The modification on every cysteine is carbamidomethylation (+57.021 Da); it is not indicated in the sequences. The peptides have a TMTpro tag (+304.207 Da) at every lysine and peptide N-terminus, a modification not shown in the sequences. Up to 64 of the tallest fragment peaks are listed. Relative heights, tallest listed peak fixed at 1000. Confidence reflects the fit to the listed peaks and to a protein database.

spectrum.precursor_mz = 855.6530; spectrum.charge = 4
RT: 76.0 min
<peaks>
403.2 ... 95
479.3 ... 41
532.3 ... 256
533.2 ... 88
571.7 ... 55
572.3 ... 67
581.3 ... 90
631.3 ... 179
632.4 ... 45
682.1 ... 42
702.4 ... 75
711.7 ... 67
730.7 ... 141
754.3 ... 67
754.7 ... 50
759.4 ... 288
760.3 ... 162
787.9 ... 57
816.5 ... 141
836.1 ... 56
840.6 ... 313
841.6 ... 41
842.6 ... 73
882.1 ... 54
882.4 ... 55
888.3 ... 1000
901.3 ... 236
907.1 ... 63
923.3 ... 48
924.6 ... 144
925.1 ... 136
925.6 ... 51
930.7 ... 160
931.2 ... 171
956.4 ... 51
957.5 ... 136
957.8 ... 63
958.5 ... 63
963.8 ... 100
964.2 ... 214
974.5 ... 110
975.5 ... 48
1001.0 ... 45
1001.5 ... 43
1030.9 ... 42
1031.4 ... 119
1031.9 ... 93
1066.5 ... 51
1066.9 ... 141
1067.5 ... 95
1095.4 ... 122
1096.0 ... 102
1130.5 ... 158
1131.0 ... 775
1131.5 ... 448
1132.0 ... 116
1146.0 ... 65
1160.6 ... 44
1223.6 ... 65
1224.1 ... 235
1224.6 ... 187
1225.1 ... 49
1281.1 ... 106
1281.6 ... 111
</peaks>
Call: FQTSANESFYHIDSEAGAWNTGAVENNR - 90%
Elemental formula: C142[13C]7H216N40[15N]2O51
Share of listed intensity explained: 35%
Bonds covered: 10 of 27
From protein: Glutamine synthetase (KY5_2186, A0A291Q6Z0)
Location: 141-168
Taxon: Streptomyces formicae
Observed mass: 3418.583 Da
Residues the ladder does not order: F1-E15, N20-T21, N26-R28
Fragment matches: 1131.0 [b18^2], 759.4 [y7], 532.3 [y4], 1224.1 [b19^2], 631.3 [y5], 760.3 [y7 13C], 1066.9 [b16^2], 957.5 [y9-NH3 or b14-H2O^2], 1095.4 [b17^2], 1031.4 [b15^2], 974.5 [y9], 403.2 [y3], 533.2 [y4 13C], 702.4 [y6], 956.4 [y9-H2O], 975.5 [y9 13C], 632.4 [y5 13C], 1160.6 [y10]

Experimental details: Sample: Streptomyces formicae. Recorded for this sample: material: whole-cell biomass; medium: SFM agar; time: 5 days growth. Digestion protease: trypsin. The instrument in this experiment was Orbitrap Eclipse; ions were fragmented by CID. Fragment m/z values are accurate only to about 0.5.